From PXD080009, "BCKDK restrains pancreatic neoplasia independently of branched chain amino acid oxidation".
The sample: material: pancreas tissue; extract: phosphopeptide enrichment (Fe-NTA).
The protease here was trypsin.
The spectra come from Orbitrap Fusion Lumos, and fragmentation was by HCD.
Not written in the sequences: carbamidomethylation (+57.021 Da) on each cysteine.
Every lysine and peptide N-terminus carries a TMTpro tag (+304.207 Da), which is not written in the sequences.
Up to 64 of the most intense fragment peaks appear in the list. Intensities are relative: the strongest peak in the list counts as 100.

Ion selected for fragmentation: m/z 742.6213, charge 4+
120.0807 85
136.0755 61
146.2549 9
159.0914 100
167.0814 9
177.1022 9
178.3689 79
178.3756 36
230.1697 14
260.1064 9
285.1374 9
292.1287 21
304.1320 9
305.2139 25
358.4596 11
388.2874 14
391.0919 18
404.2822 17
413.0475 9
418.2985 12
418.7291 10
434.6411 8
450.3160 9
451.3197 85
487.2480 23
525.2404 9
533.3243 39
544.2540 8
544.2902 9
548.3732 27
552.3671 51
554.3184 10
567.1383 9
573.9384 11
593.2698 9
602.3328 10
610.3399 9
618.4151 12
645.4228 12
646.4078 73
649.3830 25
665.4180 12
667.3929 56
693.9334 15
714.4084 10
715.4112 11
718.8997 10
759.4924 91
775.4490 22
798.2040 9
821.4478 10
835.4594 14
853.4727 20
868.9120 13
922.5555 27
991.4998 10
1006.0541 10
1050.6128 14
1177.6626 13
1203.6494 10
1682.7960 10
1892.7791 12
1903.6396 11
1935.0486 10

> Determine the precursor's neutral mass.
It is 2966.456 Da, since (m/z − 1.00728) × 4 gives that value.

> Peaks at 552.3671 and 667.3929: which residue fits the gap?
It works out to 115.0258, which fits aspartate (D) (residue mass 115.0269).

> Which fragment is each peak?
451.3197 y1+ | 552.3671 y2+ | 667.3929 y3+ | 853.4727 y4+ | 404.2822 b1+ | 533.3243 b2+ | 646.4078 b3+ | 759.4924 b4+ | 922.5555 b5+ | 1050.6128 b6+ | 649.3830 y3-H2O+ | 835.4594 y4-H2O+ | 418.7291 y4-NH3++ | 618.4151 a3+ | 260.1064 internal VC | 292.1287 internal YQ | 391.0919 internal CDD | 136.0755 immonium Y | 159.0914 immonium W | 305.2139 whole tag

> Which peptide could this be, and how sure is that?
#1 VEILYQGSWGTVCDDSWDTK, probability 99%

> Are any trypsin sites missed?
No.

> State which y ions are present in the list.
y1, y2, y3 and y4.